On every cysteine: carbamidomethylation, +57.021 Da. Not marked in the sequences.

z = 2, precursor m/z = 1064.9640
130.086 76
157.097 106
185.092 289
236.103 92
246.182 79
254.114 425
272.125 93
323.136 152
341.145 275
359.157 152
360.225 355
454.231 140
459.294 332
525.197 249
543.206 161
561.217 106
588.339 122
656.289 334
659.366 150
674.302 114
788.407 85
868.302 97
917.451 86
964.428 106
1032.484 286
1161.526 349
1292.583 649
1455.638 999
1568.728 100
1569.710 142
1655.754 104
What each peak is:
y1-NH3: 130.086
PS-CO internal: 157.097
PS internal: 185.092
y2: 246.182
a3: 272.125
PSSS internal: 359.157
y3: 360.225
y4: 459.294
b6-H2O: 543.206
b6: 561.217
y5: 588.339
b7-H2O: 656.289
y6: 659.366
b7: 674.302
y7: 788.407
y8: 917.451
y9: 1032.484
y10: 1161.526
y11: 1292.583
y12: 1455.638
y13: 1568.728
y14: 1655.754
Possible peptides:
- SDPSSSIYMEDEEAEVNVK (99%)
Calculated monoisotopic mass: 2127.9154 Da
Precursor error: -0.9 ppm
Explained intensity: 75%
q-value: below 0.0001
Protein match: tyrosine--tRNA ligase (LOC101247470, A0A3Q7EUN1)
Protein's organism: Solanum lycopersicum
Stretches of unproven order: S1-S5, V18-K19

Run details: The sample material stems from Solanum lycopersicum. Experimental condition: strain: Micro-Tom; material: stamens from 10 mm floral buds. Digested with trypsin. Data were collected on Q Exactive.